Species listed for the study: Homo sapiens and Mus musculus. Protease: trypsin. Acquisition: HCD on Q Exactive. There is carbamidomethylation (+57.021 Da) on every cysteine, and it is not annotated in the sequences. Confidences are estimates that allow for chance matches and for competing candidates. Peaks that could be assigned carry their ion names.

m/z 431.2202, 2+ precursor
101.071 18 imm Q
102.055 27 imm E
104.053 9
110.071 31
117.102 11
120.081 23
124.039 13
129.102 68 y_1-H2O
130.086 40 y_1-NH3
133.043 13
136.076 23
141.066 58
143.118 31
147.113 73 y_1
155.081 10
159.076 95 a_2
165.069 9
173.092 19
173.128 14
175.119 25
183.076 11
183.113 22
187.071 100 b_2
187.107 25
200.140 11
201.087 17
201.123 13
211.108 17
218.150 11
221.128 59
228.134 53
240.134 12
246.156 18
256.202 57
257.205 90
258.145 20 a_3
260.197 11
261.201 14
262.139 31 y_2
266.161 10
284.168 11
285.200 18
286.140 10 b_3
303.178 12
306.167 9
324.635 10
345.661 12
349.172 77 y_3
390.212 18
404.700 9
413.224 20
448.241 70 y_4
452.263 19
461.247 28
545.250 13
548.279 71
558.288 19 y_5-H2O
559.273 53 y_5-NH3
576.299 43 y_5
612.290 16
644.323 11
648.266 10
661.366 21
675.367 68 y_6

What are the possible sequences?
GEVQVSDK - 0.99

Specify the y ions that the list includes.
y1, y2, y3, y4, y5 and y6.

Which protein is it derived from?
Ribosome maturation protein SBDS (SBDS, Q9Y3A5, Homo sapiens), residues 91 to 98; number of other genes with the same peptide: 1.